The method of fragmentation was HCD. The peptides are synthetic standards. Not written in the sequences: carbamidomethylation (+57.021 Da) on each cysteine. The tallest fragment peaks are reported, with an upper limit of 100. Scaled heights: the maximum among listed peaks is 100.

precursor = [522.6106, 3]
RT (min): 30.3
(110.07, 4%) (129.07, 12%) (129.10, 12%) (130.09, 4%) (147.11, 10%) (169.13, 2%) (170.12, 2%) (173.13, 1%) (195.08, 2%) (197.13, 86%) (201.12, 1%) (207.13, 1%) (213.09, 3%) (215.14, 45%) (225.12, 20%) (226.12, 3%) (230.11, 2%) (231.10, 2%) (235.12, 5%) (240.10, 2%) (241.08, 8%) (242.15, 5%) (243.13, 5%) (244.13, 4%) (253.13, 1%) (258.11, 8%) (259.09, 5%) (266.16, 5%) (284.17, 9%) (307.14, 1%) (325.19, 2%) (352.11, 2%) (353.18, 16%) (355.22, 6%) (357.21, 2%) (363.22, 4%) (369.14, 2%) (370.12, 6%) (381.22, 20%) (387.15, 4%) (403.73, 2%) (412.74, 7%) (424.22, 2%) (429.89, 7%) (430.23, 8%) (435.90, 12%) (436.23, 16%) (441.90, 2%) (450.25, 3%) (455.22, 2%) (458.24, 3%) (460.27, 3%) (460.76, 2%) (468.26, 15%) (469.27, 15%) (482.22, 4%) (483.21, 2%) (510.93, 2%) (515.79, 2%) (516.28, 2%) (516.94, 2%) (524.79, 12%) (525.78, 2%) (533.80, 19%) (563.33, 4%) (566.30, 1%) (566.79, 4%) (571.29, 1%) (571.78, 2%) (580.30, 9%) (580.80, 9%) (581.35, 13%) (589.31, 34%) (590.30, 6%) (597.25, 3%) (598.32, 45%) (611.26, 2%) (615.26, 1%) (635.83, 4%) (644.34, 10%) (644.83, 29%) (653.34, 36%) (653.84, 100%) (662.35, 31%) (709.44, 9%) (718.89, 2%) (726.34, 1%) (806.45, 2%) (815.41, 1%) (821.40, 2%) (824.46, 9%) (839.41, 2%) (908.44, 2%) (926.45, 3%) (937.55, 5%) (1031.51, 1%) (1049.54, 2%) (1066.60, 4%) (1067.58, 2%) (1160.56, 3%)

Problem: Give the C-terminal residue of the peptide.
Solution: That is lysine (K).

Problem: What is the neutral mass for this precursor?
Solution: From (m/z − 1.00728) × 3 we get 1564.810 Da.

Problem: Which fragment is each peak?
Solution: y1 +K (147.11), y2 +H (284.17), y3 +P (381.22), y4 +S (468.26), y5 +L (581.35), y6 +K (709.44), y6 2+ (355.22), y7 +D (824.46), y7 2+ (412.74), y8 +L (937.55), y8 2+ (469.27), y9 +E (1066.60), y9 2+ (533.80), y10 2+ +E (598.32), y11 2+ +Q (662.35), y11 3+ (441.90), y12 2+ +I (718.89), b2 +EI (243.13), y1-H2O (129.10), y1-NH3 (130.09), y2-H2O (266.16), y3-H2O (363.22), y4-H2O (450.25), y4-NH3 2+ (226.12), y5-H2O (563.33), y7-H2O (806.45), y7-H2O 2+ (403.73), y8-H2O 2+ (460.27), y8-NH3 2+ (460.76), y9-H2O 2+ (524.79), y10-H2O 2+ (589.31), y11-H2O 2+ (653.34), y11-NH3 2+ (653.84), b2-H2O (225.12), b3-H2O (353.18), b4-H2O (482.22), b4-NH3 (483.21), b5-H2O (611.26), a2 (215.14), p-NH3 3+ (516.94), internal LS-CO (173.13), internal LS (201.12), internal PH-CO (207.13), internal QE-CO (230.11), internal EE-CO (231.10), internal PH (235.12), internal QE-H2O (240.10), internal EE-H2O (241.08), internal IQ (242.15), internal DK (244.13), internal QE (258.11), internal EE (259.09), internal LDK (357.21), internal QEE-H2O (369.14), internal QEE (387.15), immonium H (110.07)

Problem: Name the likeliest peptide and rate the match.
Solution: EIQEELDKLSPHK 0.99